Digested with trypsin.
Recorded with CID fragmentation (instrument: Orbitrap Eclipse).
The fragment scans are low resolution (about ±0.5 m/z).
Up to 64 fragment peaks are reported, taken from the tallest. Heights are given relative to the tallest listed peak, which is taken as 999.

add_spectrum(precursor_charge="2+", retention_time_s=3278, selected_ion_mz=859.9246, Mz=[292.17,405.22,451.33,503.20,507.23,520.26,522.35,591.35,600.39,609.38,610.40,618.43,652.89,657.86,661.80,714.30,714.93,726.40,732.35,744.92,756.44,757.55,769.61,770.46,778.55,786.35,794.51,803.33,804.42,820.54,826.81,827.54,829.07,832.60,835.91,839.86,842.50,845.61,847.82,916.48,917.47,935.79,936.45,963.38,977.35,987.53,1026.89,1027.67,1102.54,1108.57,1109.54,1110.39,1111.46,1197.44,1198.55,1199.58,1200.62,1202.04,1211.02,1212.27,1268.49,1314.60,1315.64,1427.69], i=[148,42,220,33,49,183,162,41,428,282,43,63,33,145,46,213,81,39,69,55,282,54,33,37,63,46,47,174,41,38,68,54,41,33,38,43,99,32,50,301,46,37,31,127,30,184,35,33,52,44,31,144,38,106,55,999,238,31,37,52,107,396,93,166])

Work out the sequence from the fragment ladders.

Precursor m/z = 859.9246, charge = 2+, neutral mass = 1717.835 Da.

y ladder (C-terminus first), start = water + proton (19.018):
y1 451.33: +432.31 = K(+304.21)
y2 522.35: +71.02 = A
y3 609.38: +87.03 = S
y4 756.44: +147.06 = F
y5 916.48: +160.04 = C(+57.02)
y6 987.53: +71.05 = A
y7 1102.54: +115.01 = D
y8 1199.58: +97.04 = P
y9 1314.60: +115.02 = D
y10 1427.69: +113.09 = L/I
MH+ minus the last y ion: 291.15 = a gap that may be C(+57.02) + M, or Q + Y (this step gives no order)

b series, N-terminal residue first, counted from a proton (1.007):
b2 292.17: +291.16 = a gap that may be C(+57.02) + M, or Q + Y (this step gives no order)
b3 405.22: +113.05 = L/I
b4 520.26: +115.04 = D
b6 732.35: +212.09 = a gap that may be D + P, or L/I + V (this step gives no order)
b7 803.33: +70.98 = A
b8 963.38: +160.05 = C(+57.02)
b9 1110.39: +147.01 = F
b10 1197.44: +87.05 = S
b11 1268.49: +71.05 = A
Final b -> MH+ less water: 432.34 = K(+304.21)

Reading, N- to C-terminus: [291.16 Da]LDPDAC[+57.0215]FSAK[+304.2071] (unresolved stretches are given as masses). I and L are not distinguished.

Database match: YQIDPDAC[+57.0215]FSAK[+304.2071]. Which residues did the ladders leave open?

291.16 = YQ (calculated 291.122)
Calculated mass 1717.831 Da; observed 1717.835 Da.

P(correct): 99%
Explained peaks:
b2 292.17
b3 405.22
y1 451.33
b4-NH3 503.20
b4 520.26
y2 522.35
y8^2+ 600.39
y3 609.38
y3 M+1 610.40
y9^2+ 657.86
b6-H2O or y10^2+ 714.30
b6 732.35
y4 756.44
y4 M+1 757.55
y11^2+ 778.55
b7-NH3 786.35
b7 803.33
b7 M+1 804.42
y5 916.48
y5 M+1 917.47
b8 963.38
y6 987.53
y7 1102.54
b9 1110.39
b9 M+1 1111.46
b10 1197.44
b10 M+1 1198.55
y8 1199.58
y8 M+1 1200.62
b11 1268.49
y9 1314.60
y9 M+1 1315.64
y10 1427.69